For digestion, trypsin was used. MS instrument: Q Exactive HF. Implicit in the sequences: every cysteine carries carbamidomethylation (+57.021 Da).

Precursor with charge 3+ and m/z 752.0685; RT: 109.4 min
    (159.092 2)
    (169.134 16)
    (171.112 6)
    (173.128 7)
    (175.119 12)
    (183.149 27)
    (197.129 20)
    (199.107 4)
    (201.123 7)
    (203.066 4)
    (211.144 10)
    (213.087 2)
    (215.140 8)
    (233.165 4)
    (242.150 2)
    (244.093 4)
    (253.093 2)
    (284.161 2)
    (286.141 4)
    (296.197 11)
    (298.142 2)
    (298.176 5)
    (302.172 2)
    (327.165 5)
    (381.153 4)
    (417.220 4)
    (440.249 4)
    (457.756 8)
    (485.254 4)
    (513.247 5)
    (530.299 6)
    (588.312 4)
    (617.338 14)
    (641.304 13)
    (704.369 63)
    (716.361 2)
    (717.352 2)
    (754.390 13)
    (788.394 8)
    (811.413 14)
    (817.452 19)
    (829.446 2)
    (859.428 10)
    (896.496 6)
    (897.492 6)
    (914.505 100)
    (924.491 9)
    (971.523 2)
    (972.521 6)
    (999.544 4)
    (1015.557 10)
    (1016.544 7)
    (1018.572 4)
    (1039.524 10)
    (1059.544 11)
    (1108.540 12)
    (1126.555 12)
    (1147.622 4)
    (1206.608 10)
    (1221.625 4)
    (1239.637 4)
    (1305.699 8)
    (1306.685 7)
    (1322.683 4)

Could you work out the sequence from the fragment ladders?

With m/z 752.0685 and charge 3+, the precursor has a neutral mass of 2253.184 Da.

In the y series, reading runs from the C-terminus and begins at water plus a proton (19.018):
y1 175.119: +156.101 = R
y3 417.220: +242.101 = a gap, perhaps N + Q
y4 530.299: +113.079 = L/I
y5 617.338: +87.039 = S
y6 704.369: +87.031 = S
y7 817.452: +113.083 = L/I
y8 914.505: +97.053 = P
y9 1015.557: +101.052 = T
Subtracting the last y ion from MH+: 1238.63 = residues left unassigned

Stepping through the b ions from the N-terminus, beginning from a proton (1.007):
b 513.247: +512.240 = residues left unassigned
b 641.304: +128.057 = Q
b 754.390: +113.086 = L/I
b 811.413: +57.023 = G
b 924.491: +113.078 = L/I
b 1039.524: +115.033 = D
b 1126.555: +87.031 = S
b 1239.637: +113.082 = L/I

From these steps alone: [512.240 Da]QLGLDSLTPLSSL[242.101 Da]R. L is written for L/I.

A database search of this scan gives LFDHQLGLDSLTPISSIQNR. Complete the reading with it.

512.240 = LFDH (calculated 512.238)
242.101 = QN (calculated 242.102)
The whole peptide comes to 2253.175 Da, against 2253.184 measured.

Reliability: secure
Labelled peaks: 171.11: internal LG | 173.13: internal SL-CO | 175.12: y1 | 183.15: internal PI-CO | 197.13: internal LT-H2O | 199.11: internal TP | 201.12: internal SL | 203.07: internal DS | 211.14: internal PI | 215.14: internal LT | 233.17: a2 | 242.15: internal QL | 253.09: internal DH | 284.16: internal SLT-H2O | 286.14: internal GLD | 298.18: internal PIS | 302.17: internal SLT | 381.15: internal DHQ | 417.22: y3 | 457.76: y8++ | 485.25: a4 | 513.25: b4 | 530.30: y4 | 617.34: y5 | 641.30: b5 | 704.37: y6 | 754.39: b6 | 811.41: b7 | 817.45: y7 | 896.50: y8-H2O | 897.49: y8-H2O isotope | 914.51: y8 | 924.49: b8 | 1015.56: y9 | 1039.52: b9 | 1108.54: b10-H2O | 1126.56: b10 | 1221.63: b11-H2O | 1239.64: b11 | 1322.68: b12-H2O